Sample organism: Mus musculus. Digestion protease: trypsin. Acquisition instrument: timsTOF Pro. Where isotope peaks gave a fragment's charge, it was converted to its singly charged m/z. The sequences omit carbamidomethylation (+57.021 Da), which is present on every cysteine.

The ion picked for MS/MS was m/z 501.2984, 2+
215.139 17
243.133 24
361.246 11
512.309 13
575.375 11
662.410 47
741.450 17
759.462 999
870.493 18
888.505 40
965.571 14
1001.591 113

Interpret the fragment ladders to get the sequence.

The 2+ precursor at m/z 501.2984 corresponds to a neutral mass of 1000.582 Da.

y-ion series, C-terminus onward, starting at 19.018 (water plus a proton):
y 361.246: +342.228 = a gap, not read here
y 575.375: +214.129 = a gap that fits L/I + T (order open)
y 662.410: +87.035 = S
y 759.462: +97.052 = P
y 888.505: +129.043 = E
What remains between the final y ion and the whole peptide (MH+)? 113.08 = L/I

From these steps alone: LEPS(214.129 Da)(342.228 Da). Mass does not tell L from I, so L stands for either.

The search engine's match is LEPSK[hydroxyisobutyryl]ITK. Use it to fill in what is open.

Gap 214.129 -> K[hydroxyisobutyryl] (214.132)
Gap 342.228 -> ITK (342.227)
Its calculated mass is 1000.580 Da, and the precursor gives 1000.582.

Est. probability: 90%
Annotated peaks: 361.246 y3+ +ITK, 575.375 y4+ +K[hydroxyisobutyryl], 662.410 y5+ +S, 759.462 y6+ +P, 888.505 y7+ +E, 243.133 b2+ +LE, 741.450 y6-H2O+, 870.493 y7-H2O+, 215.139 a2+, 1001.591 precursor+, 512.309 internal PSK[hydroxyisobutyryl]I